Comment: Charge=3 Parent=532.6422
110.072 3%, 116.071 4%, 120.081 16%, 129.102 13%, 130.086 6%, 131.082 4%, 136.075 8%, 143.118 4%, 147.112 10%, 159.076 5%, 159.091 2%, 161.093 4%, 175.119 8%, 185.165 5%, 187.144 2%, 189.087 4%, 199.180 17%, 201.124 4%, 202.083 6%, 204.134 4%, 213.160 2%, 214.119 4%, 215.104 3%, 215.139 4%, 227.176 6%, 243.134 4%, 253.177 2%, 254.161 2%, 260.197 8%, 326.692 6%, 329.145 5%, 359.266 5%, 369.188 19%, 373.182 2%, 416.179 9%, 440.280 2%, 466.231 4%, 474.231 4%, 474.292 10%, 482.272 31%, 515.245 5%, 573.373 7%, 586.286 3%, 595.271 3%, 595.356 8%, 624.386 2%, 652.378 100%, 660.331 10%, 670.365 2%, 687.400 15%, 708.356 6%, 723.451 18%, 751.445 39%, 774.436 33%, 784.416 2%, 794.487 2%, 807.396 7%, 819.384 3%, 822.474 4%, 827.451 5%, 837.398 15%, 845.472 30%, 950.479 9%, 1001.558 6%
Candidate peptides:
* RPDILGVASNVDVIK	very high, 99%
Modifications: none
Chemical formula: C70H122N20O22
Theoretical neutral mass: 1594.9043 Da
Protein's organism: Sordaria macrospora
Precursor neutral mass: 1594.905 Da
Peak labels: 129.102 y(1)-H2O+, 130.086 y(1)-NH3+, 131.082 int. AS-CO, 147.112 y(1)+, 159.076 int. AS, 185.165 int. VI-CO, 199.180 int. IL-CO, 202.083 int. SN, 213.160 int. VI, 214.119 int. NV, 215.104 int. VD, 227.176 int. IL, 254.161 b(2)+, 260.197 y(2)+, 326.692 b(6)++, 329.145 int. NVD, 359.266 y(3)+, 369.188 b(3)+, 416.179 int. SNVD, 474.292 y(4)+, 482.272 b(4)+, 595.356 b(5)+, 624.386 a(6)+, 652.378 b(6)+, 687.400 y(6)+, 723.451 a(7)+, 751.445 b(7)+, 774.436 y(7)+, 845.472 y(8)+, 1001.558 y(10)+

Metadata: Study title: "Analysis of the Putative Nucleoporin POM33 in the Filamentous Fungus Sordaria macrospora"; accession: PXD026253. Sample species: Sordaria macrospora. Experimental condition: material: mycelium; medium: biomalt maize medium (BMM), liquid; time: 3 days growth; extract: anti-TagRFP-T pulldown, in-gel tryptic digest. Proteins were cut into peptides with trypsin. Measurements were performed with Q Exactive HF as the instrument. Where isotope peaks gave a fragment's charge, it was converted to its singly charged m/z.